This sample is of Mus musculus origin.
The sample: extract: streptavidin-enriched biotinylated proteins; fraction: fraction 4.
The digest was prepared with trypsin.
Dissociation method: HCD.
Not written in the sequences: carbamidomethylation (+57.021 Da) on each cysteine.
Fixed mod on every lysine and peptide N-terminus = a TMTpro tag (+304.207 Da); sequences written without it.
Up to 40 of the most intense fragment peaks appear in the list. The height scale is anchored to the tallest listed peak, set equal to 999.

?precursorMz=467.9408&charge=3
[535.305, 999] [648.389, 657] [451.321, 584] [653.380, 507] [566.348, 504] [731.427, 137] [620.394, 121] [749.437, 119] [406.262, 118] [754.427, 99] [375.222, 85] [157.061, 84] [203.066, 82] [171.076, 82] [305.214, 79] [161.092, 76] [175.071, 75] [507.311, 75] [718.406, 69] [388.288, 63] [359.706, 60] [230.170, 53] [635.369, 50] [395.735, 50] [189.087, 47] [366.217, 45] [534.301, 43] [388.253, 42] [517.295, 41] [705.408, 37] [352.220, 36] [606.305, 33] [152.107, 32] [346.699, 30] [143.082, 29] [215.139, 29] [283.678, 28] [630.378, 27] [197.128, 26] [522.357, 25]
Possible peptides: {"TELTSDK": "confident, 99%"}
PTMs: only the fixed ones
Molecular formula: C48[13C]14H106N10[15N]4O21
Calculated mass: 1400.8008 Da
Mass error: -0.2 ppm
Explained intensity: 85%
Cleavages seen: 6 of 6
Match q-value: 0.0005
Protein's organism: Mus musculus
Neutral mass: 1400.801 Da
Order not shown by the fragments: none
Peak identities:
161.092,int. TS-CO
171.076,int. TS-H2O
175.071,int. SD-CO
189.087,int. TS
197.128,int. LT-H2O
203.066,int. SD
215.139,int. LT
283.678,y2++
305.214,tag ion
406.262,b1
451.321,y1
507.311,a2
517.295,b2-H2O
535.305,b2
566.348,y2
620.394,a3
630.378,b3-H2O
635.369,y3-H2O
648.389,b3
653.380,y3
731.427,b4-H2O
749.437,b4
754.427,y4